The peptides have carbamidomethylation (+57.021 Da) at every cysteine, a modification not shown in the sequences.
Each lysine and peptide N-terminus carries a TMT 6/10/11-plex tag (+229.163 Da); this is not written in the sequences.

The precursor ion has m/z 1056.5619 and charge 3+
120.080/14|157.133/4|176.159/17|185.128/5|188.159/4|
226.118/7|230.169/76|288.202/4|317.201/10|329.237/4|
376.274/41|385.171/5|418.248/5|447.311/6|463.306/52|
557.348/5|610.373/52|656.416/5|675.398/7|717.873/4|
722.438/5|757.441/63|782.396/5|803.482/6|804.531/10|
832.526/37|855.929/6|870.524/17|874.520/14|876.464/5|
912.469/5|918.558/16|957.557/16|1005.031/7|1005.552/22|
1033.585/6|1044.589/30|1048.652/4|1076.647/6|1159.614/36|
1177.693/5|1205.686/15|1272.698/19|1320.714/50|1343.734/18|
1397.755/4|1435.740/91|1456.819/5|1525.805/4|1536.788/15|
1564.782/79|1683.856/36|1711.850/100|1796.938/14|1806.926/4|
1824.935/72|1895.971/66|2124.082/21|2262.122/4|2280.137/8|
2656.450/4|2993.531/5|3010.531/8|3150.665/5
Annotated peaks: 120.080 [imm(F)], 157.133 [int(LA-CO)], 185.128 [int(LA)], 230.169 [intact tag], 317.201 [b1], 376.274 [y1], 418.248 [b2], 463.306 [y2], 610.373 [y3], 757.441 [y4], 804.531 [a4], 832.526 [b4], 870.524 [y5], 957.557 [y6], 1005.031 [b14++], 1044.589 [y7], 1048.652 [a6], 1076.647 [b6], 1159.614 [y8], 1177.693 [a7], 1205.686 [b7], 1272.698 [y9], 1320.714 [b8], 1343.734 [y10], 1435.740 [b9], 1456.819 [y11], 1536.788 [a10], 1564.782 [b10], 1683.856 [a11], 1711.850 [b11], 1796.938 [a12], 1806.926 [b12-H2O], 1824.935 [b12], 1895.971 [b13], 2124.082 [b15], 2280.137 [b17-H2O]
First choice: STGKPFEDDEFLAIDSSIFFSK
Probability: 99%
Chemical formula: C138[13C]12H226N27[15N]3O44 | Theoretical neutral mass: 3166.6683 Da | Precursor mass error: -1.4 ppm | Explained intensity: 85% | From protein: Uncharacterized protein (NEMVEDRAFT_v1g243450, A7S7W7) | Position in protein: 15-36 | Organism: Nematostella vectensis | Observed mass: 3166.664 Da

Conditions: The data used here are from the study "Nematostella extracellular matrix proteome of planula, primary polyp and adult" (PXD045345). organism=Nematostella vectensis. Sample conditions: material: decellularized mesoglea (extracellular matrix). Protease used: trypsin. Instrument = Q Exactive.